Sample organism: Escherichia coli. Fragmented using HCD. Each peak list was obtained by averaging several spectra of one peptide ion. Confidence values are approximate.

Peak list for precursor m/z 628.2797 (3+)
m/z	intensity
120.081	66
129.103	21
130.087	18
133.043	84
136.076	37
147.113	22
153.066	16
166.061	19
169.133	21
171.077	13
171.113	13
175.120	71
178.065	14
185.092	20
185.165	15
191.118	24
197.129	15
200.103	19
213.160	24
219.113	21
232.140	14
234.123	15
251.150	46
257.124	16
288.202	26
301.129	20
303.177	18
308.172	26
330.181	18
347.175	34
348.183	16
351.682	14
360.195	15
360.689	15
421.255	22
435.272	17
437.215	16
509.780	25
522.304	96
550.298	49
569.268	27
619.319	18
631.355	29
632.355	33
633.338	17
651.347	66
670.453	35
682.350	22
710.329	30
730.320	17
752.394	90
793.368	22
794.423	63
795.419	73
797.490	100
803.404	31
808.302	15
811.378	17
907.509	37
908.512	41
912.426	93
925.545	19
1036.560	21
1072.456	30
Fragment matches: 175.12: y1; 288.20: y2; 435.27: y3; 522.30: y4; 651.35: y5; 752.39: y6; 912.43: y7; 1072.46: y8; 251.15: b2; 308.17: b3; 421.26: b4; 550.30: b5; 710.33: b6; 811.38: b7; 633.34: y5-H2O; 793.37: b7-H2O; 437.22: HGLE internal; 120.08: immonium F; 133.04: immonium C(cam)
Best match: IHGLEC[+57.0215]TC[+57.0215]C[+57.0215]TESFIR
Estimated probability: 0.99
Mods: carbamidomethylation on C6, carbamidomethylation on C8 and carbamidomethylation on C9
Molecular formula: C77H123N23O26S3
Explained intensity: 44%
Cleavages seen: 13 of 14
Organism: Escherichia coli
Stretches of unproven order: I1-H2